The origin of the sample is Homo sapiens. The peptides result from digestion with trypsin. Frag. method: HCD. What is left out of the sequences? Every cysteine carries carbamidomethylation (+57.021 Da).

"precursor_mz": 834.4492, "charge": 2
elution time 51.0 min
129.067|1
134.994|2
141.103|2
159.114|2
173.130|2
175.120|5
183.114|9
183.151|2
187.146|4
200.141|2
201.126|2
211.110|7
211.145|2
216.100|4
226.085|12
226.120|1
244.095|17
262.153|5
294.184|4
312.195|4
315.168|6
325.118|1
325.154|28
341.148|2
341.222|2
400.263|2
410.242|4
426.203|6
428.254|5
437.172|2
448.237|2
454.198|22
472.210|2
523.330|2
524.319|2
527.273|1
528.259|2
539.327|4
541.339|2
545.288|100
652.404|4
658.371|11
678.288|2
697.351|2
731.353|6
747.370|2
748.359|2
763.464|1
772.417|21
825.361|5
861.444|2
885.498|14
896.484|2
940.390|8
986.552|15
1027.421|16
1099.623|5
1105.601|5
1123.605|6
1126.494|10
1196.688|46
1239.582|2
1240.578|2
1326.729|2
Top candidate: [+42.0106]-SVNEPLTLNIPWSR
Estimated confidence: 99%
PTMs: acetylation on the N-terminus; Molecular formula: C75H118N20O23; Error: +9.6 ppm; Species: Homo sapiens; Observed mass: 1666.884 Da
Fragment annotation: y1 175.120; y2 262.153; y3 448.237; y4 545.288; y5 658.371; y6 772.417; y7 885.498; y8 986.552; y9 1099.623; y10 1196.688; b4 472.210; b8 896.484; b10 1123.605; y4-H2O 527.273; y4-NH3 528.259; b2-H2O 211.110; b3-H2O 325.154; b4-H2O 454.198; b10-H2O 1105.601; a2 201.126; a3 315.168; int PL-CO 183.151; int PL 211.145; int NE-CO 216.100; int NE-H2O 226.085; int NE 244.095; int PLT-H2O 294.184; int PLT 312.195; int NEP 341.148; int LNI 341.222; int PLTLN 539.327; int PLTLNI 652.404